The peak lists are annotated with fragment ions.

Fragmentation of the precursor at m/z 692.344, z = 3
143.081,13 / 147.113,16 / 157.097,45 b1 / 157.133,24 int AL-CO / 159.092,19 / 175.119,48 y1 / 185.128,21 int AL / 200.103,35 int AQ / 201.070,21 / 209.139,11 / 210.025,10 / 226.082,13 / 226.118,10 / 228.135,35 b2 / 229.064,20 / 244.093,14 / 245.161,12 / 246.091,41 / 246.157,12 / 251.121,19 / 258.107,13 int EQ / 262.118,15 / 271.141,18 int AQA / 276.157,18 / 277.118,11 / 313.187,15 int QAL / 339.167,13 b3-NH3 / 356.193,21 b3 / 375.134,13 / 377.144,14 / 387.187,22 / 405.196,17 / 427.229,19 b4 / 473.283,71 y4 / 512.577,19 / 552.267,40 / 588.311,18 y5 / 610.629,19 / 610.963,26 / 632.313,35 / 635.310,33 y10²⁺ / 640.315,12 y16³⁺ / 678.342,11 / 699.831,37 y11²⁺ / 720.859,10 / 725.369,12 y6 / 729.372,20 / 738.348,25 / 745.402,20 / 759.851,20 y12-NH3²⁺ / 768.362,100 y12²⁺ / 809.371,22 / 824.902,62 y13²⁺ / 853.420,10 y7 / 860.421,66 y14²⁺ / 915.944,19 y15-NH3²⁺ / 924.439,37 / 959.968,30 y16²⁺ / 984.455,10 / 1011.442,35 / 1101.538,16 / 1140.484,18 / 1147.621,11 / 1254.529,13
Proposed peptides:
* [Carbamyl]-LAQALHEMREQHDAQVR (high)
Modified residues: carbamylation on the N-terminus
Calculated mass: 2074.0127 Da
From protein: Lamin-B1 (LMNB1, P20700)
Taxon: Homo sapiens
Neutral mass: 2074.010 Da
Order taken from the database: M8-E10, A14-V16

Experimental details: Biological source: Homo sapiens. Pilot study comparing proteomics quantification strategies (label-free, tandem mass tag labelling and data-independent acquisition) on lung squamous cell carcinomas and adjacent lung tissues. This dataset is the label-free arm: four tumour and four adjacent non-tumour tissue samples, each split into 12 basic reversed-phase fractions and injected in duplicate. Recorded for this sample: material: lung tissue; clinical group: lung squamous cell carcinoma tumor; method: label-free LC-MS/MS, Q Exactive, basic reversed-phase fractionation; fraction: bRPLC fraction 10. The proteins were cleaved with trypsin. Fragmented by HCD.